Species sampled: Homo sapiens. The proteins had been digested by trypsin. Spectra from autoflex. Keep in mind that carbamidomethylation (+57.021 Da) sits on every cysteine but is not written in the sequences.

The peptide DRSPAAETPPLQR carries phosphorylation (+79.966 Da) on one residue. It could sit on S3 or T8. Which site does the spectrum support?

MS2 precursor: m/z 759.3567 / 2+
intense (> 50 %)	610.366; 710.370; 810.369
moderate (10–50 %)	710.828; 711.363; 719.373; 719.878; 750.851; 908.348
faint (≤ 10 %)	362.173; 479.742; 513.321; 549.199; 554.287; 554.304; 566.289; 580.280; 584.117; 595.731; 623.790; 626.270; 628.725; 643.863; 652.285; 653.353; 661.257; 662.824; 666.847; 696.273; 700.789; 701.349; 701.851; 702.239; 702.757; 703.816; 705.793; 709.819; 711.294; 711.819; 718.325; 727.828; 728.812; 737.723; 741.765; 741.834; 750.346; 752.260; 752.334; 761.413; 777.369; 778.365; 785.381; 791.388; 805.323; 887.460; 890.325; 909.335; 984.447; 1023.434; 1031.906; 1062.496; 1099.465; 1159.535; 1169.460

Fits T8, not S3: y6 at 791.388, y9 at 1062.496 and y10 at 1159.535. Localized to T8: DRSPAAET[Phospho]PPLQR.

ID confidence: 98%
Assignments: y4 (513.321), y10^2+ (580.280), y5 (610.366), y11^2+ (623.790), y12^2+ (701.851), precursor-H3PO4^2+ (710.370), precursor-H2O^2+ (750.346), precursor-NH3^2+ (750.851), y6 (791.388), b8-H3PO4 (810.369), b8-H2O (890.325), b8 (908.348), y9 (1062.496), y10 (1159.535)